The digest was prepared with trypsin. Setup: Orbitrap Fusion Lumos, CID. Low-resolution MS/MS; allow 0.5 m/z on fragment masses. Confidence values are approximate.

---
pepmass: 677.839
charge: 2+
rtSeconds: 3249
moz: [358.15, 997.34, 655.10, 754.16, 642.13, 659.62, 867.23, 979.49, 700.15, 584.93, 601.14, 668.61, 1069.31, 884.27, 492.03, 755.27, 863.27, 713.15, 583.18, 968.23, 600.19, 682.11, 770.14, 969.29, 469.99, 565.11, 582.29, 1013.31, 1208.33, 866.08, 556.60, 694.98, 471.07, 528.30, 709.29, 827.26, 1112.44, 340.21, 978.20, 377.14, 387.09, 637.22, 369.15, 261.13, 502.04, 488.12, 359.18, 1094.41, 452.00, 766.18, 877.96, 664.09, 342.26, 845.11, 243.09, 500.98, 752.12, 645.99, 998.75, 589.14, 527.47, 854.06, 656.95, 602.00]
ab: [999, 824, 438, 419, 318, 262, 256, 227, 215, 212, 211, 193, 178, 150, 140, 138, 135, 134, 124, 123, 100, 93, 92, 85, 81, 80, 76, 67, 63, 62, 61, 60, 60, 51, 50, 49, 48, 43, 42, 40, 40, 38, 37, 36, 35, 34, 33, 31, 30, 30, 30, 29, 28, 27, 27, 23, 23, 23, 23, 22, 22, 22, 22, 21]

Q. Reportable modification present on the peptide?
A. Modifications to report: none.

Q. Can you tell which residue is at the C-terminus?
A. Lysine [K].

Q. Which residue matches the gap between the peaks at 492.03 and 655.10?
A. Gap 163.07: tyrosine (Y), residue mass 163.06.

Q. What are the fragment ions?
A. y3 = 377.14 | b4 = 387.09 | b5-H2O = 469.99 | b5 = 488.12 | y4 = 492.03 | b6-H2O = 583.18 | y10++ = 584.93 | b6 = 601.14 | b6 isotope = 602.00 | y11++ = 642.13 | y5 = 655.10 | precursor-H2O++ = 668.61 | b7-H2O = 682.11 | b7 = 700.15 | y6 = 754.16 | y6 isotope = 755.27 | b8 = 863.27 | y7 = 867.23 | y8 = 968.23 | y8 isotope = 969.29 | b9 = 978.20 | y9 = 1069.31 | b11 = 1208.33

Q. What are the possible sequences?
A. ADVTTLVYDETK (0.99)

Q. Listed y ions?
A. y3, y4, y5, y6, y7, y8, y9, y10 and y11.

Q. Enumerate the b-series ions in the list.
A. b4, b5, b6, b7, b8, b9 and b11.

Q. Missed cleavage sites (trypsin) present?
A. No site was missed.

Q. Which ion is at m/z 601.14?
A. At m/z 601.14 the ion is b6, which denotes the first 6 residues (ADVTTL), charge 1+.